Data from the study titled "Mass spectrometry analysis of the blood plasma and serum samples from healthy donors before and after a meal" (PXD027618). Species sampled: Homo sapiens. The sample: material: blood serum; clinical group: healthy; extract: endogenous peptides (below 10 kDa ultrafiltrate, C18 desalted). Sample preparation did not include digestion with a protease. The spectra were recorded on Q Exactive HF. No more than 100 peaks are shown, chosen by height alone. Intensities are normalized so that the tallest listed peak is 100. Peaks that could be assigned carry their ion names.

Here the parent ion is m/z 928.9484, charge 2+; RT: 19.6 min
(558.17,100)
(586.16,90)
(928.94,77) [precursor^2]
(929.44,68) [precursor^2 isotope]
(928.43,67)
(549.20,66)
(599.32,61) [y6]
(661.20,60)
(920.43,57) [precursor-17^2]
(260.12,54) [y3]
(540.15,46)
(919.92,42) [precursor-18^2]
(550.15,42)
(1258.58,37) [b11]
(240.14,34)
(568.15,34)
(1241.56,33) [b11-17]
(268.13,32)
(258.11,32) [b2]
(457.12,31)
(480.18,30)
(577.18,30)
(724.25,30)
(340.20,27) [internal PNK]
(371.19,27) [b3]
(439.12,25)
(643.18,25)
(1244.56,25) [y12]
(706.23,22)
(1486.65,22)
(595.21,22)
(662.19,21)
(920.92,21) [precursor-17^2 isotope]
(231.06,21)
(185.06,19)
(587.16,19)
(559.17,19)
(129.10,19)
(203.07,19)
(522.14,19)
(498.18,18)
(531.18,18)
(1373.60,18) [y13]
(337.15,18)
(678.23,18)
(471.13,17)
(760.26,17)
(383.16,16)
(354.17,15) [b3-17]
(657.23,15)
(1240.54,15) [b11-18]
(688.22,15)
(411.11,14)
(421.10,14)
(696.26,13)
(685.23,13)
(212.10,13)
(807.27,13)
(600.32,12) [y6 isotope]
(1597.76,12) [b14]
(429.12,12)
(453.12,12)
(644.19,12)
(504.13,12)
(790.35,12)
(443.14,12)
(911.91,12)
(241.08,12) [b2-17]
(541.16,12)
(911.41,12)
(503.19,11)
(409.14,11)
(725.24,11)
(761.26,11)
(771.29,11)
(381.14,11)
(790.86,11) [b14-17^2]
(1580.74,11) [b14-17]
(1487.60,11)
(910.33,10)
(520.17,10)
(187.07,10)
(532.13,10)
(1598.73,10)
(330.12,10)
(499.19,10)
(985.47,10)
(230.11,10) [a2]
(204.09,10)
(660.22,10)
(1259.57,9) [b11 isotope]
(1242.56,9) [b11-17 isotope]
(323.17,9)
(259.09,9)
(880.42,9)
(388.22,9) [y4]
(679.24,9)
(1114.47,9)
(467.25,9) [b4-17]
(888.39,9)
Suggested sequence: QEILESEEKGDPNKPSG (prob. 90%)
Mods: none
Calculated monoisotopic mass: 1855.8800 Da
Error: +1.2 ppm
Share of listed intensity explained: 32%
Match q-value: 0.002
Protein: PDZ and LIM domain protein 1 (PDLIM1, O00151)
Location: 220-236
Taxon: Homo sapiens
Neutral mass: 1855.882 Da
Order not shown by the fragments: Q1-E2, S6-D11, P12-N13, P15-G17